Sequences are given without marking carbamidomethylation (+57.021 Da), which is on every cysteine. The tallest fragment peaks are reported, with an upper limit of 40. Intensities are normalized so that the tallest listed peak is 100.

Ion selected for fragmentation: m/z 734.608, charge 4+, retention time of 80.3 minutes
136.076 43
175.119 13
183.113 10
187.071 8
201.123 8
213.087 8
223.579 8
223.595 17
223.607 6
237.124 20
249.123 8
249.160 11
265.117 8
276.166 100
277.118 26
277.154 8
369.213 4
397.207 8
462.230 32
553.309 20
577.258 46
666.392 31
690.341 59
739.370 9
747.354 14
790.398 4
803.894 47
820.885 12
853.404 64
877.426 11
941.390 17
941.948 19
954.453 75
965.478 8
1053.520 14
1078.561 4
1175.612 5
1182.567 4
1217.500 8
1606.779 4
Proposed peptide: IPDALRPPSNNTGSGEFEVTYLDADTR (prob. 99%)
Organism: Cajanus cajan
Order not shown by the fragments: I1-A4, L5-R6, P7-N11, T12-G15, A24-D25
Peak assignments: {"175.119": "y1", "276.166": "y2", "462.230": "y4", "577.258": "y5", "690.341": "y6", "853.404": "y7", "954.453": "y8", "1053.520": "y9", "1182.567": "y10", "397.207": "b4", "666.392": "b6", "1175.612": "b11", "739.370": "b15 2+", "1606.779": "b16", "803.894": "b16 2+", "877.426": "b17 2+", "941.948": "b18 2+", "369.213": "a4", "183.113": "VT-H2O internal", "187.071": "DA internal", "201.123": "VT internal", "213.087": "PD internal", "237.124": "TY-CO internal", "249.123": "EF-CO internal", "249.160": "YL-CO internal", "265.117": "TY internal", "277.118": "EF internal", "277.154": "YL internal", "553.309": "PDALR internal", "136.076": "immonium Y"}

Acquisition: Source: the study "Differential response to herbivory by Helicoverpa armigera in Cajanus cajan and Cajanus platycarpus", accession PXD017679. Organism of origin: Cajanus cajan. Leaf protein extraction, FASP digestion with trypsin, C18 stage-tip cleanup, LC-MS/MS on Q Exactive HF. Experimental condition: material: leaf. Peptides were generated by digestion with trypsin. Data were collected on Q Exactive HF.